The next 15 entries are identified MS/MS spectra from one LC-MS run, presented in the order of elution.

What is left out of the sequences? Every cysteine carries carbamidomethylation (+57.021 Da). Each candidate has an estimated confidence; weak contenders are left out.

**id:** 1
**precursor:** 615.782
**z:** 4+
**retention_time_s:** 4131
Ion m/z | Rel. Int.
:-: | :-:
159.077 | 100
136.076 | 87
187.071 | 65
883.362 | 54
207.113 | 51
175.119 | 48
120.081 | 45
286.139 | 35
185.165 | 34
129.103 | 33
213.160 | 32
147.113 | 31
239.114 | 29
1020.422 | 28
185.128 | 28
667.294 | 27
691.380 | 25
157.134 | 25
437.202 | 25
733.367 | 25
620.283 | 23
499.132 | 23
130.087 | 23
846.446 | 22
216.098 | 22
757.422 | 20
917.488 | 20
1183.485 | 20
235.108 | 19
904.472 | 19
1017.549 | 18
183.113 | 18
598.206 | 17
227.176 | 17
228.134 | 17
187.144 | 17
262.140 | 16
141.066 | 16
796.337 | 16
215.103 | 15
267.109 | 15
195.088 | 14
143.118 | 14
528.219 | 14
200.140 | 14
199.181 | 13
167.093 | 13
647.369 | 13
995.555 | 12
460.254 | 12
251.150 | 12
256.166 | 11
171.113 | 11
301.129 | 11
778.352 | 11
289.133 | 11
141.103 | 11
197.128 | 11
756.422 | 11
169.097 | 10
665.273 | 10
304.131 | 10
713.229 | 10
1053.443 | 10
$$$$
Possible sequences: {"DAVLTHENFHLYHSETEMMR": "90%"}
Protein's organism: Proteus mirabilis
Fragment assignments:
immonium F 120.081
immonium Y 136.076
a2 159.077
y1 175.119
b2 187.071
b3 286.139
y2-17 289.133
y3 437.202
internal-HENF 528.219
y5 667.294
y6 796.337
y7 883.362
y8 1020.422
y9 1183.485
Probably mixed in: VDVALLCSPTR, 2+, precursor 615.83. Ions: b2 215.103, y4 460.254, y5 620.283, y6 733.367, y7 846.446, y8 917.488

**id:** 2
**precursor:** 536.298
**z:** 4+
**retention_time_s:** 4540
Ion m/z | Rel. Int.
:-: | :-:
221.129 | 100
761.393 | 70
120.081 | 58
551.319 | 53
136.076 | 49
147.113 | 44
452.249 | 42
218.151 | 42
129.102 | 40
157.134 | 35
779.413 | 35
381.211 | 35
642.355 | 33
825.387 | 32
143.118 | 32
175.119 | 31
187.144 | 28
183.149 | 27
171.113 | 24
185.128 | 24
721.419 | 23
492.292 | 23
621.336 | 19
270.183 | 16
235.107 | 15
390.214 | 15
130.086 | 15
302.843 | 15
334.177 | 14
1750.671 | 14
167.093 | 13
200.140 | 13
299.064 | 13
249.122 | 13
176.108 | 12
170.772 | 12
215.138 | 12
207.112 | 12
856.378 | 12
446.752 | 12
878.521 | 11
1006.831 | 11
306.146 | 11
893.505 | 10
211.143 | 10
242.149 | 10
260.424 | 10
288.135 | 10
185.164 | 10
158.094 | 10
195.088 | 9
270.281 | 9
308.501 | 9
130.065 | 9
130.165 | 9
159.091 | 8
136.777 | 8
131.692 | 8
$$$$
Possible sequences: {"RPSISTHLLGSNASGIVAYAK": "90%"}
Protein's organism: Proteus mirabilis
Fragment assignments:
y1-18 129.102
y1-17 130.086
immonium Y 136.076
y1 147.113
y2-18 200.140
y2 218.151
internal-GIV 270.183
internal-VAY 334.177
y3 381.211
b7^2 390.214
b8^2 446.752
y4 452.249
y5 551.319
b6 642.355
y7 721.419
b7-18 761.393
b7 779.413
Probably mixed in: TFGM(ox)EGLFR, 2+, precursor 537.26. Ions: y1 175.119, b2 249.122, b3 306.146, y4 492.292, y5 621.336, y7 825.387

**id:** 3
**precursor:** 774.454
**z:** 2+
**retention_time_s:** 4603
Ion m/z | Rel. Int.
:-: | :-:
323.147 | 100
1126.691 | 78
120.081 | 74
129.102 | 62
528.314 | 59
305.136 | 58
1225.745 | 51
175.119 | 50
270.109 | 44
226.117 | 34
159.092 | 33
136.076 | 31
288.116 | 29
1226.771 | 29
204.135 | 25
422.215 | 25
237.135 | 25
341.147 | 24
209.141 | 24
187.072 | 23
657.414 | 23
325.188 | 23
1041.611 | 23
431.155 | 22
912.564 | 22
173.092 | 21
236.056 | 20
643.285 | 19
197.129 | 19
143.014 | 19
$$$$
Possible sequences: {"NAHVTLLNQGVLLR": "90%"}
Protein's organism: Proteus mirabilis
Fragment assignments:
y1 175.119
b3-18 305.136
b3 323.147
b4 422.215
y8 912.564
y10 1126.691

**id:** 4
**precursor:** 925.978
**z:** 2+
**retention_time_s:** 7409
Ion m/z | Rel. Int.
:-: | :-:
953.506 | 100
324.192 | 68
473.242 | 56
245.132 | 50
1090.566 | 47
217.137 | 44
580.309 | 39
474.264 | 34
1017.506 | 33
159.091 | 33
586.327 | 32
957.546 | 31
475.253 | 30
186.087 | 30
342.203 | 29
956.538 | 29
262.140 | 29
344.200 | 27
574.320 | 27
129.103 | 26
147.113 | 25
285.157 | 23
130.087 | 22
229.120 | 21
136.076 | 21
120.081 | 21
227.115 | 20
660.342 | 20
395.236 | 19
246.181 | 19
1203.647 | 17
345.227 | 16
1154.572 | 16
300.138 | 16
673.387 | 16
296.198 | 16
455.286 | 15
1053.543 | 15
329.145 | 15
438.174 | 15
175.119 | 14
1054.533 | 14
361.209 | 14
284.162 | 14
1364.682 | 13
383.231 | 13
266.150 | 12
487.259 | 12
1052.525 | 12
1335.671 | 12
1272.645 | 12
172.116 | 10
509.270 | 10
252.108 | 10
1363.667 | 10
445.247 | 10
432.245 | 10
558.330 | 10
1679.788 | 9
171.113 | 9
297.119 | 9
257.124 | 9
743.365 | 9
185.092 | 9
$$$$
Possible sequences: {"(pyro)-QIVANAGEEPSVVVNDVK": "99%"}
Protein's organism: Proteus mirabilis
Fragment assignments:
y1-18 129.103
y1-17 130.087
y1 147.113
y2 246.181
internal-ANA 257.124
internal-PSV-18 266.150
internal-PSV 284.162
internal-VAN 285.157
a3 296.198
b3 324.192
internal-VND 329.145
y3 361.209
internal-PSVV 383.231
y4 475.253
b5 509.270
y5 574.320
b6 580.309
y6 673.387
y9 956.538
y9 isotope 957.546

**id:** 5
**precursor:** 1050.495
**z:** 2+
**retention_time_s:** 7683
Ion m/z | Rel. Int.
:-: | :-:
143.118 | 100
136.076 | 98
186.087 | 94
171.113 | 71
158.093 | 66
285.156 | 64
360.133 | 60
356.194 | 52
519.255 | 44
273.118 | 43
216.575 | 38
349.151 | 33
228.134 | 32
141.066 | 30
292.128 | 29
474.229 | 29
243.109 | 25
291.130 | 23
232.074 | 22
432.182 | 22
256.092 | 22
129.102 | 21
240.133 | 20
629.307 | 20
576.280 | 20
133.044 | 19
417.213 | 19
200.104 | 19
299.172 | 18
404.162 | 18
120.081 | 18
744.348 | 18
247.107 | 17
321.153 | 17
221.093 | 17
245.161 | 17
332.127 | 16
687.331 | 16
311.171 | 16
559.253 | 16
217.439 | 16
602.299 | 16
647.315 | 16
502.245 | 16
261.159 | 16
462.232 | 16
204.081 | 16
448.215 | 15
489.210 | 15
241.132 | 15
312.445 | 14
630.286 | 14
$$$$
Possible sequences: {"AVGQGYAGGLGSVCAQYGINAS": "90%"}
Protein's organism: Proteus mirabilis
Fragment assignments:
immonium C(cam) 133.044
immonium Y 136.076
a2 143.118
b2 171.113
internal-AGG 186.087
b3 228.134
internal-GQG 243.109
y3-18 273.118
internal-VGQ 285.156
y3 291.130
internal-GYA 292.128
internal-INA 299.172
internal-QGY 349.151
b4 356.194
internal-CAQ 360.133
internal-GSVC 404.162
internal-QYGI 462.232
b6-17 559.253
b6 576.280
b7-18 629.307
b7-17 630.286
b7 647.315

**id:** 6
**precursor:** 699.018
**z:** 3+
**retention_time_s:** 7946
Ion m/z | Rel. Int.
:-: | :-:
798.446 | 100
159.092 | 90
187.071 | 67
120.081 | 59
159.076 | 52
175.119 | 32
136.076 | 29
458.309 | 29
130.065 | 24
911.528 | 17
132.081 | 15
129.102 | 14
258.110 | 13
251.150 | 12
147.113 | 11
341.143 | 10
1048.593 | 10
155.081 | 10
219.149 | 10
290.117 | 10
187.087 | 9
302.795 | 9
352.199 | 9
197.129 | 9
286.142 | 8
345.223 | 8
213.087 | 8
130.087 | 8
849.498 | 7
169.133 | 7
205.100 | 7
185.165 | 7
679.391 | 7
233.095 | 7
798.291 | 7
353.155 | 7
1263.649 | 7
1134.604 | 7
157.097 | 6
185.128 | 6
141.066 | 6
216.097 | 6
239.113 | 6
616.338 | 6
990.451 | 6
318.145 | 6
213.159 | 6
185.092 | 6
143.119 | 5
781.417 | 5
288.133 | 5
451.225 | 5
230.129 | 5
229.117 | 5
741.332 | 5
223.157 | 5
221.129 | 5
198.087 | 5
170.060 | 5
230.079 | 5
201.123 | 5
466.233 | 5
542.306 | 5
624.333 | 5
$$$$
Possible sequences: {"DAAWTMGVNTHLPQDIAVR": "90%"}
Protein's organism: Proteus mirabilis
Fragment assignments:
internal-GV-28 129.102
internal-GV 157.097
a2 159.076
immonium W 159.092
y1 175.119
internal-IA 185.128
b2 187.071
internal-NT-18 198.087
internal-DI-28 201.123
internal-TM-28 205.100
internal-NT 216.097
internal-HL-28 223.157
internal-DI 229.117
internal-TM 233.095
internal-TH 239.113
internal-HL 251.150
b3 258.110
internal-WT 288.133
internal-TMG 290.117
internal-PQD 341.143
y3 345.223
internal-THL 352.199
internal-NTH 353.155
y4 458.309
internal-PQDIAV 624.333
y7-17 781.417
y7 798.446
y8 911.528
y9 1048.593

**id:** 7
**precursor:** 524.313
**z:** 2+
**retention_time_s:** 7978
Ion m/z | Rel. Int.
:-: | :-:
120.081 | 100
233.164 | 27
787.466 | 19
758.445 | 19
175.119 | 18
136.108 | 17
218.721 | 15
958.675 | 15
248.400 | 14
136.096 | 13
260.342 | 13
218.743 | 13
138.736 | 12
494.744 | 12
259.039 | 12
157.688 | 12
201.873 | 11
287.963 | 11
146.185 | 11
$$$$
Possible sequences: {"FIDALLSIR": "90%"}
Protein's organism: Proteus mirabilis
Fragment assignments:
immonium F 120.081
y1 175.119
a2 233.164
y7 787.466

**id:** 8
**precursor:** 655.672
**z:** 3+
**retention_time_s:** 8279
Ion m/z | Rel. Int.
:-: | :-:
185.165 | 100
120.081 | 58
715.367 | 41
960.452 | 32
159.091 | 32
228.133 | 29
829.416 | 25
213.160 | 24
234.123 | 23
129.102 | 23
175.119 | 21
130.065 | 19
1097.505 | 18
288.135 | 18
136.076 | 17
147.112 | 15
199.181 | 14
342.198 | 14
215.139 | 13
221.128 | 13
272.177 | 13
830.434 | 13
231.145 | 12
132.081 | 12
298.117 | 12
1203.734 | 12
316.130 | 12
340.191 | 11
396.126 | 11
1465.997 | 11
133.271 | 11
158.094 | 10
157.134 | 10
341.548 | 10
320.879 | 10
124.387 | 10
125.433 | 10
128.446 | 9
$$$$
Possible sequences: {"VLEWINLHMNPELSNR": "90%"}
Protein's organism: Proteus mirabilis
Fragment assignments:
y1-17 158.094
immonium W 159.091
y1 175.119
a2 185.165
b2 213.160
internal-IN 228.133
internal-EW-28 288.135
internal-EW-18 298.117
internal-EW 316.130
b3 342.198
y6 715.367
y7 829.416
y8 960.452
y9 1097.505

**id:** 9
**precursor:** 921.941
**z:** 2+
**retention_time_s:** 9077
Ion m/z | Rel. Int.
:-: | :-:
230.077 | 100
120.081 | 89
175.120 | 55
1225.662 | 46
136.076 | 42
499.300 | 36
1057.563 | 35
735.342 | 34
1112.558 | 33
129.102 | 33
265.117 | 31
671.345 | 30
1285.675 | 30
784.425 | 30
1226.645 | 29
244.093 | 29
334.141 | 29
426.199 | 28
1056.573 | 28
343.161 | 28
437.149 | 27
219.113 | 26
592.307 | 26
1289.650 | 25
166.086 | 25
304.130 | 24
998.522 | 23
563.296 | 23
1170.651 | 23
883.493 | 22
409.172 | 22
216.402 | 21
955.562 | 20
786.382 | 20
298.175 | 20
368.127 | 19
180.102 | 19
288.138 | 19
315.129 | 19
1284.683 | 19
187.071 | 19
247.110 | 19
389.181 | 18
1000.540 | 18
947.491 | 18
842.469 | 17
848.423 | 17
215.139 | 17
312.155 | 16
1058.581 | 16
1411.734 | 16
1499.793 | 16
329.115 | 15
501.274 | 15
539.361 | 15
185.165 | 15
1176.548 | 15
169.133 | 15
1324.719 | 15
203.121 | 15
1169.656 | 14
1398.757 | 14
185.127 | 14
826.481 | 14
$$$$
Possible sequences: {"YGM(ox)SVLNDVLGDLM(ox)QR": "99%"}
Protein's organism: Proteus mirabilis
Fragment assignments:
immonium Y 136.076
y1 175.120
b3-64 304.130
b3 368.127
b4-18 437.149
y4-64 499.300
y4 563.296
y6-64 671.345
y6 735.342
y7-64 784.425
y7 848.423
y8-64 883.493
y8 947.491
y9-64 998.522
y10 1176.548
y11 1289.650
y12-64 1324.719
Probably mixed in: DNITLDLGNNAEAVILR, 2+, precursor 920.99. Ions: b2 230.077, b3 343.161, y10 1056.573, y11 1169.656, y12 1284.683

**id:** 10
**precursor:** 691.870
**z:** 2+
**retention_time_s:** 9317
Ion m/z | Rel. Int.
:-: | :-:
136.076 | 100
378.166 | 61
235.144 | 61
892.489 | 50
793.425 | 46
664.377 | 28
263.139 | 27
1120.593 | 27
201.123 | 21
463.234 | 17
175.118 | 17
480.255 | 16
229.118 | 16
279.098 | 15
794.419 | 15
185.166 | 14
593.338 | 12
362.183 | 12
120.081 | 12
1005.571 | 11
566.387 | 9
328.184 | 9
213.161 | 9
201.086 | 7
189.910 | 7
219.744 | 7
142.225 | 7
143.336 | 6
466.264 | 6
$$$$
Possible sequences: {"VYDIVEAITGFR": "99%"}
Protein's organism: Proteus mirabilis
Fragment assignments:
immonium F 120.081
immonium Y 136.076
y1 175.118
internal-IV-28 185.166
internal-EA 201.086
internal-DI-28 201.123
internal-IV 213.161
internal-DI 229.118
a2 235.144
b2 263.139
internal-YD 279.098
internal-DIV 328.184
y3-17 362.183
b3 378.166
y4-17 463.234
y4 480.255
y5 593.338
y6 664.377
y7 793.425
y8 892.489
y9 1005.571
y10 1120.593

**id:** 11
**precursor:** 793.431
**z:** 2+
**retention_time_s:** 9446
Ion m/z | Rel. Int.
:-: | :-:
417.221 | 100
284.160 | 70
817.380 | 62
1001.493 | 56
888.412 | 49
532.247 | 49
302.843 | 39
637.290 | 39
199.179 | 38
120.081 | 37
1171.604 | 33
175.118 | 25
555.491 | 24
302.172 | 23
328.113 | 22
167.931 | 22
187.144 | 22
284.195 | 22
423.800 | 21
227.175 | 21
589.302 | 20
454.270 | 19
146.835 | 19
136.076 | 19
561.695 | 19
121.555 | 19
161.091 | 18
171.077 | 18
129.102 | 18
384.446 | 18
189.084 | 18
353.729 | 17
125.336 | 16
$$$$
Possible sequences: {"STLLGIIAGLDDGGAGR": "99%"}
Protein's organism: Proteus mirabilis
Fragment assignments:
a2 161.091
b2-18 171.077
y1 175.118
b2 189.084
internal-LL-28 199.179
internal-LL 227.175
b3-18 284.160
internal-LLG 284.195
b3 302.172
y5 417.221
b5-18 454.270
y6 532.247
y9 817.380
y10 888.412
y11 1001.493
y13 1171.604

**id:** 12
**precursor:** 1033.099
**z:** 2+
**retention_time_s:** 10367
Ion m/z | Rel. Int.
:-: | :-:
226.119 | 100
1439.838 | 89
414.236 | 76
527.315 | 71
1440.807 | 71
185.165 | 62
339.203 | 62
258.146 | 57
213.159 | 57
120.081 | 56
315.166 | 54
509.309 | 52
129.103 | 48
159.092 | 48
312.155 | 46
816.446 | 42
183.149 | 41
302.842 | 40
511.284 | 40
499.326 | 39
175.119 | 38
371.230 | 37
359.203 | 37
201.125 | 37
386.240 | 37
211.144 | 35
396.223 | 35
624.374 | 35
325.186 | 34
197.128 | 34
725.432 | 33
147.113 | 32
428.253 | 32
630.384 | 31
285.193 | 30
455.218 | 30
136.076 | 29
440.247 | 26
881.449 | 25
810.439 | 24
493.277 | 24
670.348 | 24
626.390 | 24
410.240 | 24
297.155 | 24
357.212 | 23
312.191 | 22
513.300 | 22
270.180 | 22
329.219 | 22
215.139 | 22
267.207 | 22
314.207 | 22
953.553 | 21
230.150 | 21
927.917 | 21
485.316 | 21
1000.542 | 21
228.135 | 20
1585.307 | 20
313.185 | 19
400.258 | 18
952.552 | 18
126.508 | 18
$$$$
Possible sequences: {"IVTGVGVPQITAIADAVEALK": "90%"}
Protein's organism: Proteus mirabilis
Fragment assignments:
y1-18 129.103
y1 147.113
a2 185.165
b2 213.159
internal-VTG 258.146
internal-GVGV 313.185
b3 314.207
internal-TGVG 315.166
internal-VPQ 325.186
internal-PQI 339.203
internal-VTGV 357.212
b4 371.230
internal-QITA 414.236
a6 499.326
b6-18 509.309
b6 527.315
internal-PQITAI 624.374
b7 626.390
y6 630.384
y8 816.446
y14 1439.838

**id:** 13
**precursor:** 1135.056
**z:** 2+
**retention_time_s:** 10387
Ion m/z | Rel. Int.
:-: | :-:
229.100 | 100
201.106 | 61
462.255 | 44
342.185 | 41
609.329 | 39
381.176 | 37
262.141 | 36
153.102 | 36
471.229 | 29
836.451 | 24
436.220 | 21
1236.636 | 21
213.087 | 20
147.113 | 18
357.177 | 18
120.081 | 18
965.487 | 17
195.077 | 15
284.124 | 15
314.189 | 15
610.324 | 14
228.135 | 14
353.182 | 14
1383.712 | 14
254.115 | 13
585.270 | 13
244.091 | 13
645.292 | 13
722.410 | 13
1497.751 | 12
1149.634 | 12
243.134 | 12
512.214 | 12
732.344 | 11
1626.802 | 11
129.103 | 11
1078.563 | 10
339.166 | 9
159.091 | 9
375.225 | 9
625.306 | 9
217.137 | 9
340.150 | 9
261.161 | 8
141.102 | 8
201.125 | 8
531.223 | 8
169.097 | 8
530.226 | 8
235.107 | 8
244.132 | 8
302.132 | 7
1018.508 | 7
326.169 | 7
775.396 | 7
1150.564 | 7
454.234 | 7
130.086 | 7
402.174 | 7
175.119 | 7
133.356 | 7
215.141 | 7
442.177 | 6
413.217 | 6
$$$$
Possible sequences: {"ETAPMIENFSAIENIFSLDK": "99%"}
Protein's organism: Proteus mirabilis
Fragment assignments:
immonium F 120.081
y1-18 129.103
y1-17 130.086
internal-AP-28 141.102
y1 147.113
internal-AP 169.097
internal-PM-28 201.106
internal-SL 201.125
b2-18 213.087
internal-NI 228.135
internal-PM 229.100
internal-FS 235.107
internal-IE 243.134
internal-EN 244.091
y2-18 244.132
internal-IF 261.161
y2 262.141
b3-18 284.124
b3 302.132
internal-IEN-18 339.166
internal-PMI 342.185
internal-IEN 357.177
y3 375.225
b4-18 381.176
y4 462.255
internal-PMIE 471.229
b5-18 512.214
b5 530.226
internal-PMIEN 585.270
y5 609.329
y11-17^2 610.324
b6-18 625.306
y6 722.410
y7 836.451
y8 965.487
y9 1078.563
y10 1149.634
y11 1236.636
y12 1383.712
y13 1497.751
y14 1626.802

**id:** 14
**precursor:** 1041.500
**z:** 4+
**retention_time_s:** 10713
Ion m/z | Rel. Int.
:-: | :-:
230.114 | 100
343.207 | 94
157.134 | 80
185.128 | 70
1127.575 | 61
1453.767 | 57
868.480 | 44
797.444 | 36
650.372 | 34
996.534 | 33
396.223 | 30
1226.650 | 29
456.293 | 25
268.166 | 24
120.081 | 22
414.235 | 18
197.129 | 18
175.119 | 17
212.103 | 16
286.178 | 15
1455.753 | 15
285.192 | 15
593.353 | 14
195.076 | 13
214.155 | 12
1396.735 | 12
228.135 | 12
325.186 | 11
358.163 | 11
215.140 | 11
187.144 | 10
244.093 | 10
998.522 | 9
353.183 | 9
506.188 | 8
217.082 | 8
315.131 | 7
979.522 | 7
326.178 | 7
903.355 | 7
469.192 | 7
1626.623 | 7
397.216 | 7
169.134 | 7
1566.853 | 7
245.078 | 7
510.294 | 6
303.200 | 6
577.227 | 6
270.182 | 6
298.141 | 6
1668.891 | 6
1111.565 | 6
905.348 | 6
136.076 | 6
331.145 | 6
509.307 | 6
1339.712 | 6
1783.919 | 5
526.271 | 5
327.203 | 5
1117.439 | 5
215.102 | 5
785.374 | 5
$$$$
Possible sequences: {"ALTQIEDFNEAFGTHFSDEEVDTIGGLVMQAFGHLPAR": "90%"}
Protein's organism: Proteus mirabilis
Fragment assignments:
immonium F 120.081
a2 157.134
y1 175.119
b2 185.128
internal-LT-28 187.144
internal-LT-18 197.129
internal-TQ-18 212.103
internal-VD 215.102
internal-LT 215.140
internal-DT 217.082
internal-IGG 228.135
internal-TQ 230.114
internal-NE 244.093
internal-ED 245.078
b3-18 268.166
internal-GLV 270.182
b3 286.178
internal-NEA 315.131
y3-17 326.178
internal-GGLV 327.203
internal-MQA 331.145
y3 343.207
internal-IED 358.163
b4-18 396.223
b4 414.235
y4 456.293
internal-EDFN 506.188
b5-18 509.307
b5-17 510.294
y5 593.353
y6 650.372
y7 797.444
y8 868.480
y9-17 979.522
y9 996.534
y10 1127.575
y11 1226.650
y12 1339.712
y13 1396.735
y14 1453.767
y15 1566.853

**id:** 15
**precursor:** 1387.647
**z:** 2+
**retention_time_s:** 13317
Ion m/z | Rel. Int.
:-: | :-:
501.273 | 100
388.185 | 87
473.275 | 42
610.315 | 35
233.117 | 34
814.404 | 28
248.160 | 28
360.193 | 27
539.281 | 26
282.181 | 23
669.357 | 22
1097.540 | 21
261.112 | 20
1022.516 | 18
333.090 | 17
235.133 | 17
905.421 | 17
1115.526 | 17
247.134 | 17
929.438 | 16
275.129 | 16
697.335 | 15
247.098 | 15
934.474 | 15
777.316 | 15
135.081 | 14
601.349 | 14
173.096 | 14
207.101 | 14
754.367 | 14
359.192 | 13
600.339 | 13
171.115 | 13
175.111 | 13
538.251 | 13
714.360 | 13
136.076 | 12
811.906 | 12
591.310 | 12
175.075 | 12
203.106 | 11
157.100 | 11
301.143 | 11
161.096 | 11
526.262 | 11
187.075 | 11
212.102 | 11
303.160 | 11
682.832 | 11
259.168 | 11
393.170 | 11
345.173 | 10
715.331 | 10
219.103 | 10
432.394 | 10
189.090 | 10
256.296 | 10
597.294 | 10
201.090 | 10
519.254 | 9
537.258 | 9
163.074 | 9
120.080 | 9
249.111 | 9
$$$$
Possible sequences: {"(pyro)-QYLIVSIEDGLNESDWDGFAYQTK": "90%"}
Protein's organism: Proteus mirabilis
Fragment assignments:
immonium F 120.080
immonium Y 136.076
y2 248.160
y3-17 359.192
a3 360.193
b3 388.185
a4 473.275
b4 501.273
y4 539.281
b5 600.339
y5 610.315
b6-18 669.357
y7 814.404
y8 929.438
y9 1115.526

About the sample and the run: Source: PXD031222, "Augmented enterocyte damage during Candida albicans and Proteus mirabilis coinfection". Species in the dataset: Candida albicans and Proteus mirabilis HI4320. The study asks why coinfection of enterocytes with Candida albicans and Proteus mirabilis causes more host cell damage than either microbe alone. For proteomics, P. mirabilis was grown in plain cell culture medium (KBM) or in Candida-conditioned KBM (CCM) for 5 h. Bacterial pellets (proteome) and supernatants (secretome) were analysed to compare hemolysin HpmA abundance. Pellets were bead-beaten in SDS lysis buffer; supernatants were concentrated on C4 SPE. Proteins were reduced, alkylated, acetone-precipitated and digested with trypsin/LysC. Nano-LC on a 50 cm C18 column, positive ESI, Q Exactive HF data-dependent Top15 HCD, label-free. Experimental condition: strain: HI4320; medium: KBM cell culture medium; treatment: none (unconditioned medium); time: 5 h. The protease used was trypsin. Spectra from Q Exactive HF.